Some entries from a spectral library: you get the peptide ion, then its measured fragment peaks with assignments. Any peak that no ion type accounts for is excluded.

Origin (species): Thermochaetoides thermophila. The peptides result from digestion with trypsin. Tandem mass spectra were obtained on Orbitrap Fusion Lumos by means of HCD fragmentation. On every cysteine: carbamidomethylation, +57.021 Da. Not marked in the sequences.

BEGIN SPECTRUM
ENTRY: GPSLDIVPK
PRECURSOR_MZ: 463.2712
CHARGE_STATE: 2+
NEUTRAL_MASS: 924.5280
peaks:
183.113;15 [int(SL-H2O)]
185.092;27 [int(PS)]
201.123;41 [int(SL)]
224.103;81 [b3-H2O]
226.155;135 [y2-H2O]
227.139;17 [y2-NH3]
229.118;44 [int(LD)]
242.113;149 [b3]
244.165;999 [y2]
298.140;26 [int(SLD-H2O)]
316.150;115 [int(SLD)]
327.202;42 [a4]
328.186;20 [int(DIV)]
337.187;35 [b4-H2O]
342.202;45 [int(LDI)]
343.234;115 [y3]
355.198;15 [b4]
377.229;34 [y7-H2O 2+]
413.203;57 [int(PSLD)]
429.234;143 [int(SLDI)]
434.760;159 [y8 2+]
452.213;39 [b5-H2O]
454.265;27 [parent-H2O 2+]
456.318;80 [y4]
470.224;38 [b5]
526.287;28 [int(PSLDI)]
555.313;18 [a6]
565.297;26 [b6-H2O]
571.344;225 [y5]
583.308;24 [b6]
625.354;23 [int(PSLDIV)]
654.381;17 [a7]
664.365;22 [b7-H2O]
682.376;21 [b7]
684.428;157 [y6]
753.448;33 [y7-H2O]
771.459;475 [y7]
END SPECTRUM
How sure: 99%

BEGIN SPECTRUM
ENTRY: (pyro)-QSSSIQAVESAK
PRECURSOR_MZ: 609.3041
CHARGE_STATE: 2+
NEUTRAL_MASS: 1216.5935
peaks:
199.071;38 [b2]
201.123;50 [y2-NH3]
218.150;79 [y2]
242.149;51 [int(IQ)]
268.092;31 [b3-H2O]
286.103;40 [b3]
299.171;37 [int(QAV)]
305.182;266 [y3]
345.140;91 [a4]
355.125;466 [b4-H2O]
357.692;41 [y7-H2O 2+]
373.136;235 [b4]
416.214;77 [y4-H2O]
428.215;29 [int(QAVE)]
434.224;351 [y4]
458.224;142 [a5]
468.208;279 [b5-H2O]
486.219;119 [b5]
533.293;294 [y5]
604.330;802 [y6]
614.277;51 [b6]
685.315;162 [b7]
714.378;141 [y7-H2O]
715.362;532 [y7-NH3]
732.388;999 [y7]
845.472;248 [y8]
932.502;56 [y9]
END SPECTRUM
How sure: 99%

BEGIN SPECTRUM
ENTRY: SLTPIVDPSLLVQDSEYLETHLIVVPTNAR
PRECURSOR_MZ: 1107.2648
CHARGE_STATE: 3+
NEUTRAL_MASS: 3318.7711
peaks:
183.149;590 [int(PI-CO)]
199.107;98 [int(TP)]
201.123;270 [b2]
211.144;582 [int(PI)]
298.175;104 [int(PSL)]
302.171;216 [b3]
310.212;183 [int(PIV)]
312.191;160 [int(LTP)]
411.260;160 [int(TPIV)]
425.239;733 [int(PIVD)]
494.297;115 [b5-H2O]
510.330;97 [int(PSLLV)]
541.273;91 [y5-NH3]
558.299;999 [y5]
657.368;471 [y6]
756.436;508 [y7]
869.521;536 [y8]
982.605;349 [y9]
1034.524;92 [y18-NH3 2+]
1043.032;137 [y18 2+]
1092.570;168 [y19 2+]
1119.663;206 [y10]
1149.113;163 [y20 2+]
1220.707;262 [y11]
1289.196;121 [y23-NH3 2+]
1297.694;506 [y23 2+]
1298.196;911 [y23 2+ M+1]
1349.755;161 [y12]
1355.200;271 [y24 2+]
1404.743;85 [y25 2+]
1405.243;254 [y25 2+ M+1]
1462.823;98 [y13]
1509.798;83 [y27 2+]
1625.887;104 [y14]
1939.010;95 [y17-H2O]
1957.006;115 [y17]
END SPECTRUM
How sure: 99%